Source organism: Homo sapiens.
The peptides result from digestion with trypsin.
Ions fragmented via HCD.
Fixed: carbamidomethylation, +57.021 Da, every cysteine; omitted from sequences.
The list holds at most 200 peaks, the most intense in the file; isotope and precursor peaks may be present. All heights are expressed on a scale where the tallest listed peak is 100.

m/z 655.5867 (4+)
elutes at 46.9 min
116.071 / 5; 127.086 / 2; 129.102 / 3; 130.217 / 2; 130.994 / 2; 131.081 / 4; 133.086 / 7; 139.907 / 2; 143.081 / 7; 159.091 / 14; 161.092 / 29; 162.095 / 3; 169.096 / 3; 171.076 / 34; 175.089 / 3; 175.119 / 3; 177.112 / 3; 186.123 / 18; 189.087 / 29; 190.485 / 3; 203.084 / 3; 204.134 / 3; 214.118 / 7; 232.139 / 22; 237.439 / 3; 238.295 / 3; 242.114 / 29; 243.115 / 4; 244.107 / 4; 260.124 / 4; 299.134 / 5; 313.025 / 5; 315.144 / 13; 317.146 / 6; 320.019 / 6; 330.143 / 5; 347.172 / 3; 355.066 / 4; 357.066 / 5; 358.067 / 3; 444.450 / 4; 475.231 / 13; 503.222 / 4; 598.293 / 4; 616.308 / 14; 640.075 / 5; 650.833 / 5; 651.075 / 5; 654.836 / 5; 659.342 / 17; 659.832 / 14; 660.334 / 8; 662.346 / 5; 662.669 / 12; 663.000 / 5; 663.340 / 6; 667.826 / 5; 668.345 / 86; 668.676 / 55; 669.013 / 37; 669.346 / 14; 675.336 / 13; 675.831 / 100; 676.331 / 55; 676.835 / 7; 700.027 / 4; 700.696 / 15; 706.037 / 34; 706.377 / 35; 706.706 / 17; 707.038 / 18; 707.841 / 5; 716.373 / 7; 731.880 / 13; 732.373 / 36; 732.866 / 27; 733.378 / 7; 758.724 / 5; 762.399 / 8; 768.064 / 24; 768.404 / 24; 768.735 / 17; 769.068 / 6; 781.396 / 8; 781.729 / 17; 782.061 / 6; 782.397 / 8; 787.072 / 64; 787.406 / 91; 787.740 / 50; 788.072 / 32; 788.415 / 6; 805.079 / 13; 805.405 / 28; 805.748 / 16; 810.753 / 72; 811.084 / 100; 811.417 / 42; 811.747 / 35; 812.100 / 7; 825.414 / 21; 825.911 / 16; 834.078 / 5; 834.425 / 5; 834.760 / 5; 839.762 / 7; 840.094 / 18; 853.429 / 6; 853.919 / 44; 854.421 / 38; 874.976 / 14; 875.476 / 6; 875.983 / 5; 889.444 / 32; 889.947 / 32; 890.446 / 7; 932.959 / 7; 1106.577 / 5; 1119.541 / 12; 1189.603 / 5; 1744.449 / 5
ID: TSAGWLPSFGRVWNNGRRWQSR as its M+1 isotope - 0.90
Modifications: none
Elemental formula: C117H172N40O30
Calculated mass: 2617.3163 Da
Matched intensity: 55%
Protein's organism: Homo sapiens
Annotation: 159.09 -> imm(W), 161.09 -> a2, 162.10 -> a2 M+1, 171.08 -> b2-H2O, 175.12 -> y1, 189.09 -> b2, 242.11 -> b3-H2O, 243.12 -> b3-H2O M+1, 260.12 -> b3, 299.13 -> b4-H2O, 315.14 -> int(AGW), 317.15 -> b4, 475.23 -> a5, 503.22 -> b5, 598.29 -> b6-H2O, 616.31 -> b6, 650.83 -> p-H2O++++, 651.08 -> p-NH3++++, 668.35 -> y16+++, 668.68 -> y16+++ M+1, 669.01 -> y16+++ M+2, 669.35 -> y16+++ M+3, 706.04 -> y17+++, 706.38 -> y17+++ M+1, 706.71 -> y17+++ M+2, 707.04 -> y17+++ M+3, 768.06 -> y18+++, 768.40 -> y18+++ M+1, 768.74 -> y18+++ M+2, 769.07 -> y18+++ M+3, 787.07 -> y19+++, 787.41 -> y19+++ M+1, 787.74 -> y19+++ M+2, 788.07 -> y19+++ M+3, 810.75 -> y20+++, 811.08 -> y20+++ M+1, 811.42 -> y20+++ M+2, 811.75 -> y20+++ M+3, 839.76 -> y21+++, 840.09 -> y21+++ M+1